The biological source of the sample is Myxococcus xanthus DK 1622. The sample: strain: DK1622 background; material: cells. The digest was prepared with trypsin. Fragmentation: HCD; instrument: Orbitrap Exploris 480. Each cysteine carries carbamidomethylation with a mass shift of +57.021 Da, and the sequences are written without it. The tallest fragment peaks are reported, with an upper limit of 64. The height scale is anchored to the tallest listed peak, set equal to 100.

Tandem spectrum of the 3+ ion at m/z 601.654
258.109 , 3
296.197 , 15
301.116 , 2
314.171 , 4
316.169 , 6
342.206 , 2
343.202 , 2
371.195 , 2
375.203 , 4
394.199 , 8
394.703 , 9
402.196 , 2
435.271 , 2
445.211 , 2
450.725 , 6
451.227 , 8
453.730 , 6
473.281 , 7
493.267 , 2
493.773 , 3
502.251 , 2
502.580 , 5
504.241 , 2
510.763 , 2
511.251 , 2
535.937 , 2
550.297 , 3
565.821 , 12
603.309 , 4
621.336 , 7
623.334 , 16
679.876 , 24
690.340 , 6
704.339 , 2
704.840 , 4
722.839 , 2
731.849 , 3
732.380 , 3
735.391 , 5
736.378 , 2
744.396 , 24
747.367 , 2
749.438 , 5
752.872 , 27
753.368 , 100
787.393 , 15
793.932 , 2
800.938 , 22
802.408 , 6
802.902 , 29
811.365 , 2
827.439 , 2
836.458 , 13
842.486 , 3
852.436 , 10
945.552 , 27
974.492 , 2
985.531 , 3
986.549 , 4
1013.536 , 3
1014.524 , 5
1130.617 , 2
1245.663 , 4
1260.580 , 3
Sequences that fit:
  MALEIDGQPVKGEFLR (0.99)
Mods: none; Elemental formula: C80H131N21O24S; Monoisotopic mass: 1801.9397 Da; Intensity explained: 35%; Cleavages seen: 10 of 15; Taxon: Myxococcus xanthus; Neutral mass: 1801.940 Da; Residues the ladder does not order: G7-Q8, P9-V10, G12-E13, F14-R16
Fragment annotation: DGQ internal = 301.116, ALE internal = 314.171, b3 = 316.169, y3 = 435.271, b4 = 445.211, y8++ = 473.281, y10++ = 565.821, y5 = 621.336, y11++ = 623.334, y12++ = 679.876, y13-H2O++ = 735.391, y13++ = 744.396, y6 = 749.438, y14++ = 800.938, y15++ = 836.458, y8 = 945.552, y11 = 1245.663